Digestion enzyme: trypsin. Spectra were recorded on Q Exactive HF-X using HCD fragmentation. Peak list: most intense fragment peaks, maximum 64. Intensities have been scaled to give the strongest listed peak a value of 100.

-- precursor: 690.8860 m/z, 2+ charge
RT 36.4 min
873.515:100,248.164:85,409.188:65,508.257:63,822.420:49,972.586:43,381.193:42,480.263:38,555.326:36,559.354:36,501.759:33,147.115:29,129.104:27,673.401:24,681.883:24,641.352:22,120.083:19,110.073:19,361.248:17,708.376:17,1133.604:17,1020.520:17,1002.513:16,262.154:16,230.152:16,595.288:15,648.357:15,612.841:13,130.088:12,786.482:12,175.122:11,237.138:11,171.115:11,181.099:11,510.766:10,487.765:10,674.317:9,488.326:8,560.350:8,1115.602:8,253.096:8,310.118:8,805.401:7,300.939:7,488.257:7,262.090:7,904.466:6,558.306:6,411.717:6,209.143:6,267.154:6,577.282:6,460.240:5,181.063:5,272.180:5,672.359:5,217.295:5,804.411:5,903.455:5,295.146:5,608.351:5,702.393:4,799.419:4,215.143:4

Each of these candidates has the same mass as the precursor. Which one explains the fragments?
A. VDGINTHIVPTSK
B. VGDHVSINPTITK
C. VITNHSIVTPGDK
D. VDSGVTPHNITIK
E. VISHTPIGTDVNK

B = VGDHVSINPTITK. Counting the matched b and y ions gives 3 for A, 21 for B, 2 for C, 5 for D and 2 for E.

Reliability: 99%
Peak labels: {"147.115": "y1", "248.164": "y2", "361.248": "y3", "559.354": "y5", "673.401": "y6", "786.482": "y7", "873.515": "y8", "972.586": "y9", "555.326": "y10 2+", "612.841": "y11 2+", "641.352": "y12 2+", "409.188": "b4", "508.257": "b5", "595.288": "b6", "708.376": "b7", "822.420": "b8", "411.717": "b8 2+", "460.240": "b9 2+", "1020.520": "b10", "510.766": "b10 2+", "1133.604": "b11", "130.088": "y1-NH3", "230.152": "y2-H2O", "577.282": "b6-H2O", "804.411": "b8-H2O", "805.401": "b8-NH3", "1002.513": "b10-H2O", "501.759": "b10-H2O 2+", "1115.602": "b11-H2O", "558.306": "b11-H2O 2+", "129.104": "a2", "381.193": "a4", "480.263": "a5", "681.883": "prec-H2O 2+", "209.143": "internal HV-CO", "215.143": "internal TI", "237.138": "internal HV", "253.096": "internal DH", "310.118": "internal GDH", "110.073": "immonium H"}